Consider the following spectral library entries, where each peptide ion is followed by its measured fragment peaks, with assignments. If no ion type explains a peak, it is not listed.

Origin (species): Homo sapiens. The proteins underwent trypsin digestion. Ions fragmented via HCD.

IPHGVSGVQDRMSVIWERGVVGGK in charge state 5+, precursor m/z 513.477
110.071 19 immonium H
129.102 48 y1-H2O
130.086 22 y1-NH3
147.113 28 y1
159.091 12 immonium W
204.134 13 y2
261.156 25 y3
391.208 8 int(PHGV)
401.233 9 y8++
405.222 8 b4
494.271 55 y9++
525.293 9 y14+++
535.262 9 int(PHGVSG)
550.812 27 y10++
563.635 27 y15+++
606.320 100 y16+++
630.335 9 b7-H2O
639.342 13 y17+++
648.345 28 b7
658.351 23 y18+++
674.325 7 b13-NH3++
682.837 11 b13++
687.362 37 y19+++
732.377 9 b14++
739.391 51 y21+++
987.535 8 y9
1030.538 7 y19++
Confidence: 99%